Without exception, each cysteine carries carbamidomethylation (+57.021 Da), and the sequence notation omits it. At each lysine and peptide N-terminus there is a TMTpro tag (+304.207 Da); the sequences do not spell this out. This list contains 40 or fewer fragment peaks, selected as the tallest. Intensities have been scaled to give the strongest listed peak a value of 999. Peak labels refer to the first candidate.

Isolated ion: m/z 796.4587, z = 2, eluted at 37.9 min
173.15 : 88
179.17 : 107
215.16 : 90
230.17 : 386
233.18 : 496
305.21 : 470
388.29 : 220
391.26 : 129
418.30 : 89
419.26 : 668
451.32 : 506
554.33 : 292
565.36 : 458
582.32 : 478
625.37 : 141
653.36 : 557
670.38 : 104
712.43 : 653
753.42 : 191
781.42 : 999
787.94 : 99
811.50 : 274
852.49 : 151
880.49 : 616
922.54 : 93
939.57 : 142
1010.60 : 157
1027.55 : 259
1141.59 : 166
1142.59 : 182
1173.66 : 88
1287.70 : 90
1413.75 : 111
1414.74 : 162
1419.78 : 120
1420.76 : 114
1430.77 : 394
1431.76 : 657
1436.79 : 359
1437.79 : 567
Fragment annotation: 451.32: y1, 565.36: y2, 712.43: y3, 811.50: y4, 939.57: y5, 1010.60: y6, 1173.66: y7, 419.26: b1, 582.32: b2, 653.36: b3, 781.42: b4, 880.49: b5, 1027.55: b6, 1141.59: b7, 922.54: y5-NH3, 391.26: a1, 554.33: a2, 625.37: a3, 753.42: a4, 852.49: a5, 787.94: p-NH3^2+, 305.21: whole tag, 1142.59: b7 iso1
Peptide call: NYAQVFNK (prob. 0.99)
Molecular formula: C61[13C]14H116N14[15N]4O19; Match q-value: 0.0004; Protein match: eIF5-mimic protein 1 (BZW2, Q9Y6E2); Location: 110-117; Taxon: Homo sapiens; Observed mass: 1590.903 Da

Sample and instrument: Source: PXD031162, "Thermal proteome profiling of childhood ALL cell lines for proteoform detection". Species of origin: Homo sapiens. Sample conditions: material: cells; health: childhood B cell precursor acute lymphoblastic leukemia; extract: soluble protein after heat treatment; fraction: 56. Protein digestion was performed with trypsin. The spectra come from Q Exactive HF, and fragmentation was by HCD.